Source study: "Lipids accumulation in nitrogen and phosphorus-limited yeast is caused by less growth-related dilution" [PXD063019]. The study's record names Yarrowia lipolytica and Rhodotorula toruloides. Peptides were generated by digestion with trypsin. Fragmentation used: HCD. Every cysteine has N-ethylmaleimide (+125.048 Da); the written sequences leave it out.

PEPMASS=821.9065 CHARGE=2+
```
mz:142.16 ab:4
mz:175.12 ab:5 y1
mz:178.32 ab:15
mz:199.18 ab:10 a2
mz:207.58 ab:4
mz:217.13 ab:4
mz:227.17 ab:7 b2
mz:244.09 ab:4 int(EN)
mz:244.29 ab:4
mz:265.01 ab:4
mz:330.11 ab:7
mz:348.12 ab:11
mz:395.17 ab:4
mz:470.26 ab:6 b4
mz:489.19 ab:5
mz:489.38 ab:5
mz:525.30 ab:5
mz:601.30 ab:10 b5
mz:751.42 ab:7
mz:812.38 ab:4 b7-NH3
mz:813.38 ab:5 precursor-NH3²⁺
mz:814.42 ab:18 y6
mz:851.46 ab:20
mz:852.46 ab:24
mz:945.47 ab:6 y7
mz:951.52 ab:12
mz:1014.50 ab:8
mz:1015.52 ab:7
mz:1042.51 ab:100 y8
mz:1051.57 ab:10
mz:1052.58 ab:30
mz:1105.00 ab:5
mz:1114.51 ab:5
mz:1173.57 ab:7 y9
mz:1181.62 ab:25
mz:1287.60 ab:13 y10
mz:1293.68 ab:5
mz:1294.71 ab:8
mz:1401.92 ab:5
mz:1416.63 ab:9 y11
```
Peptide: LLENMPMPWEQVR (very strong, 99%)
Mods: none | Elemental formula: C73H115N19O20S2 | Mass error: -1.4 ppm | Explained intensity: 46% | Bonds covered: 7 of 12 | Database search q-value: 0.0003 | Residues the ladder does not order: P8-V12